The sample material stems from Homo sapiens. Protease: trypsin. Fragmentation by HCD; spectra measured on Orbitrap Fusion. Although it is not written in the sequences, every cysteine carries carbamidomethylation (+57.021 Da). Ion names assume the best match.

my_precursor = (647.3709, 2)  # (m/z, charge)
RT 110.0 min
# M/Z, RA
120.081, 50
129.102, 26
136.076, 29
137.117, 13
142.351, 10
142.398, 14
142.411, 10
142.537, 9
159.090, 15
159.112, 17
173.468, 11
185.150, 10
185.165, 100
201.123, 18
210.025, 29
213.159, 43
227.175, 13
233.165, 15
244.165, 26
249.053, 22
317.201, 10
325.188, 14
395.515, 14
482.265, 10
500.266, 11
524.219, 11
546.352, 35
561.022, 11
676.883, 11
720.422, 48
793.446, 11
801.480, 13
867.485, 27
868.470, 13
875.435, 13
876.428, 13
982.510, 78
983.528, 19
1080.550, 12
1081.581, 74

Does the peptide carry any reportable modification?
Yes. Present: a SILAC label on K12.

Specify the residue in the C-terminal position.
K, lysine.

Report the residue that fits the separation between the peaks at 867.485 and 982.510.
gap=115.025; residue=aspartate (D); residue mass=115.027

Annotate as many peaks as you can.
185.165  a2
982.510  y9
1081.581  y10
120.081  immonium F
720.422  y7
213.159  b2
546.352  y5
867.485  y8
325.188  PNI internal
317.201  y6^2

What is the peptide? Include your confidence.
VIVDFSSPNIAK[Label:2H(4)] [99%]

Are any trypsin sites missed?
No missed cleavages.

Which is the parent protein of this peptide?
Arginine--tRNA ligase, cytoplasmic (RARS1, P54136), residues 194 to 205.

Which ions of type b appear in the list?
b2.

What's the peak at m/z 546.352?
The annotation at m/z 546.352 is y5, which stands for the last 5 residues (PNIAK), charge 1+.